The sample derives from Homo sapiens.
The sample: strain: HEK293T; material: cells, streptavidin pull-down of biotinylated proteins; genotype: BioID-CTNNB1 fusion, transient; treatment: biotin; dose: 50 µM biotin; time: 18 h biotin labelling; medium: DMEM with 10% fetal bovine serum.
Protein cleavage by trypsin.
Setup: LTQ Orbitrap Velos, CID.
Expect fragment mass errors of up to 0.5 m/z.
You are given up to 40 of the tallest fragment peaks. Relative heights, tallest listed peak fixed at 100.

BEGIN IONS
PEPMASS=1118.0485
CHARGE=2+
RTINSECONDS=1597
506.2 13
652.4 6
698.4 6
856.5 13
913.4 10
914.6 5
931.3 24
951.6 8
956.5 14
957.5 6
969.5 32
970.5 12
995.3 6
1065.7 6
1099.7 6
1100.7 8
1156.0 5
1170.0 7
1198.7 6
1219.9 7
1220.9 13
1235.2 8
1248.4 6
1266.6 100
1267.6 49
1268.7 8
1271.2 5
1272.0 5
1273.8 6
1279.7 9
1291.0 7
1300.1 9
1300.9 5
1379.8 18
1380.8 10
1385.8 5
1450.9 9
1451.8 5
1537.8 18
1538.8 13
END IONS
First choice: DMQPLLSALPNVGMFDPSFR (prob. 90%)
Modified residues: none
Monoisotopic mass: 2234.0864 Da
Precursor error: -1.8 ppm
Explained intensity: 72%
Source protein: NEDD4-binding protein 1 (N4BP1, O75113)
Protein's organism: Homo sapiens
Peak identities: y4 506.2; b6 698.4; b8 856.5; y17++ 931.3; b9-H2O 951.6; y8 956.5; y8 isotope 957.5; b9 969.5; b9 isotope 970.5; y18++ 995.3; y11 1266.6; y11 isotope 1267.6; b12 1279.7; y12 1379.8; y12 isotope 1380.8; y13 1450.9; y13 isotope 1451.8; y14 1537.8; y14 isotope 1538.8